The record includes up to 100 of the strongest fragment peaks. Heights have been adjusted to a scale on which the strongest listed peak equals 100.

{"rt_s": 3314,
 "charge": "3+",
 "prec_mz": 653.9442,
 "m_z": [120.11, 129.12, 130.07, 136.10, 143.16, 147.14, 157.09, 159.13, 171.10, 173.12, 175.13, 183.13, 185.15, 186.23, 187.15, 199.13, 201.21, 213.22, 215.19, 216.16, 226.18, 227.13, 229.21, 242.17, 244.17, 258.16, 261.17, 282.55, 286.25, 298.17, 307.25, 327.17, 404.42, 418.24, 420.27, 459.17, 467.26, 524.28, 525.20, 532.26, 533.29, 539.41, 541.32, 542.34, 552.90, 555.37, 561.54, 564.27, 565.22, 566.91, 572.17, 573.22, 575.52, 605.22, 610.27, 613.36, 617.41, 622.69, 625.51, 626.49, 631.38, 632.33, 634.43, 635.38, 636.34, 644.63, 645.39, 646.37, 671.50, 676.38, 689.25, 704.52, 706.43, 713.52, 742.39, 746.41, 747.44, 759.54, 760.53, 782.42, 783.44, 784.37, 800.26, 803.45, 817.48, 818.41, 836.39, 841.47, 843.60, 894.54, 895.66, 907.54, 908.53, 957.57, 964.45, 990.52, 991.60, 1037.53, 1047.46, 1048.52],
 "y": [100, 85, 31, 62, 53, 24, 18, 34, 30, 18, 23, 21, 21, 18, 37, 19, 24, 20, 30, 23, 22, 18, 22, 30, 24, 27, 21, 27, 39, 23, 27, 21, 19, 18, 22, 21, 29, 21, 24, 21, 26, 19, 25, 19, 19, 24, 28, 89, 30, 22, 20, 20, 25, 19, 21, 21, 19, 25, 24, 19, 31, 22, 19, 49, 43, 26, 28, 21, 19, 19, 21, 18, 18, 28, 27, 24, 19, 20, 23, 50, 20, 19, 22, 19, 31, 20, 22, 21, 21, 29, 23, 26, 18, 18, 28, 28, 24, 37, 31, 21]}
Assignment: FC[Carbamidomethyl]EHDFQTLFAPC[Carbamidomethyl]C[Carbamidomethyl]K
Certainty: 99%
Modified residues: carbamidomethylation on C2, carbamidomethylation on C13 and carbamidomethylation on C14 | Calculated monoisotopic mass: 1958.8114 Da | Precursor error: -0.3 ppm | Backbone bonds with an ion: 10 of 14 | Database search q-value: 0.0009 | Observed mass: 1958.811 Da | Order taken from the database: F1-D5
Marked peaks:
imm F	120.11
y4	564.27
y1-H2O	129.12
y6	782.42
y5	635.38
b8-H2O	1047.46
y4 13C	565.22
y3	467.26
b7	964.45
y2	307.25
b8²⁺	533.29
y1	147.14
b6	836.39
b5	689.25
b8-H2O 13C	1048.52
y6 13C	783.44

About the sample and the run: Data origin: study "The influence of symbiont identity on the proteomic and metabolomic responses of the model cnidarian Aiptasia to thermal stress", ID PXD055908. The sample derives from Exaiptasia diaphana. The study asks how the identity of the dinoflagellate symbiont (native Breviolum minutum versus non-native Symbiodinium microadriaticum or Durusdinium trenchii) shapes the host proteome and metabolome response of the anemone Aiptasia to heat stress. Inoculated anemones were kept at control temperature or ramped to 32 °C, with 5 replicate jars per symbiont and temperature, and the host fraction was analysed. Recorded for this sample: material: host tissue fraction (symbionts removed). Enzyme used for proteolysis: trypsin. Mass spectrometer Orbitrap Fusion Lumos, fragmentation HCD. Fragment tolerance: 0.5 m/z.